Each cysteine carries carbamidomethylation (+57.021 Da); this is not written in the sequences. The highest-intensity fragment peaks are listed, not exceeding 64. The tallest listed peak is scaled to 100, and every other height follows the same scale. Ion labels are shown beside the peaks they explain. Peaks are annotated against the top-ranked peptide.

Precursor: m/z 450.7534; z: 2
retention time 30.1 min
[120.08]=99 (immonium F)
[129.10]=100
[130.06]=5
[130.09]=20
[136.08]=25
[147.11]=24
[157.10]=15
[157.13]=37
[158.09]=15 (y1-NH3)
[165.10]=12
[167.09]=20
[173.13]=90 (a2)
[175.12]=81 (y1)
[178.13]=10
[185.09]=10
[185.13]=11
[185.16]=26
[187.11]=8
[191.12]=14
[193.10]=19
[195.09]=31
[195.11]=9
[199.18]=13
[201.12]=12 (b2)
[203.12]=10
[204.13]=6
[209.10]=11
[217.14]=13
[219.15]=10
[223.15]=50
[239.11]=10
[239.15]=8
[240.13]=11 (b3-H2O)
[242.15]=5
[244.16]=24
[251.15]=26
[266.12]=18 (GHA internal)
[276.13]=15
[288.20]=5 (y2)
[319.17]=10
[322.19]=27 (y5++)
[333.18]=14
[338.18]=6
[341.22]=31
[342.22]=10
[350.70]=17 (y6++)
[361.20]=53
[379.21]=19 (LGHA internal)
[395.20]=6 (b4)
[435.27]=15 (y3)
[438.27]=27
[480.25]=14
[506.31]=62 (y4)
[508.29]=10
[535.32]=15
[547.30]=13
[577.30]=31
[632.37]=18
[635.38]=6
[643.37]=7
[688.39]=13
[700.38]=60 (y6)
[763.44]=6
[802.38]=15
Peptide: SLGHAFIR [near certain, 99%]
Modifications: none
Monoisotopic mass: 899.4977 Da
Intensity explained: 37%
Backbone bonds with an ion: 6 of 7
From protein: Palmitoyl-protein thioesterase ABHD10, mitochondrial (Abhd10, Q6PE15)
Protein positions: 93-100
Organism: Mus musculus
Observed mass: 899.492 Da

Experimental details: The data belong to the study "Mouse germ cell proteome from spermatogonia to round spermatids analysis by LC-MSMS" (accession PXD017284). Organism(s): Mus musculus. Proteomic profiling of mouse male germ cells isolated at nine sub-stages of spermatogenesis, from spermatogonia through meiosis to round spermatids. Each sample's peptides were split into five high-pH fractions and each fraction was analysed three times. Recorded for this sample: material: male germ cells; fraction: fraction 5. Proteolysis: trypsin. Instrument = Q Exactive HF; fragmentation = HCD.